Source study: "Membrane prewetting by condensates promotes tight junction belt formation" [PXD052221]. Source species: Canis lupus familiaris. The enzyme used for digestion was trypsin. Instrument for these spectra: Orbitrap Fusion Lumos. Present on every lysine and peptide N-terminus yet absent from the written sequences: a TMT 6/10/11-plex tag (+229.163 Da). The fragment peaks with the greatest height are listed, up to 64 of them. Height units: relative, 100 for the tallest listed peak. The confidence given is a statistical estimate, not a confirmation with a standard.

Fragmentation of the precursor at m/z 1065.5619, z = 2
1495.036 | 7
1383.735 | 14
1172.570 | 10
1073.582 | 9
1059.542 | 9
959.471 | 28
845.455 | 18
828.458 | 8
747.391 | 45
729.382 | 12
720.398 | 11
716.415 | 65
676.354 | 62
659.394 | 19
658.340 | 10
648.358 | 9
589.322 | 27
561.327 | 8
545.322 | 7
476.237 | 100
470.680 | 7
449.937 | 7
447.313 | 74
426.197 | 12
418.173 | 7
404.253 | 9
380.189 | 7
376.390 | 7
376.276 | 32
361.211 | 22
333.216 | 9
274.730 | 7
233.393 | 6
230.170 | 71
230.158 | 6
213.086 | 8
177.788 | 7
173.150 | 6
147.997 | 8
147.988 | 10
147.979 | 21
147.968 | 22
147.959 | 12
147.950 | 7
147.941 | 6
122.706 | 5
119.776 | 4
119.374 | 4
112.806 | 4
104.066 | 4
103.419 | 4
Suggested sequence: MDISAPDVNIEGPDAK - near certain, 99%
Calculated monoisotopic mass: 2129.1080 Da
Species: Canis lupus
Order taken from the database: P6-D7, V8-I10, P13-D14
Fragment matches: 376.28 is y(1) | 447.31 is y(2) | 659.39 is y(4) | 716.42 is y(5) | 845.46 is y(6) | 1383.74 is y(11) | 361.21 is b(1) | 476.24 is b(2) | 589.32 is b(3) | 676.35 is b(4) | 747.39 is b(5) | 959.47 is b(7) | 658.34 is b(4)-H2O | 729.38 is b(5)-H2O | 333.22 is a(1) | 561.33 is a(3) | 648.36 is a(4) | 213.09 is int PD | 426.20 is int PDVN | 230.17 is intact tag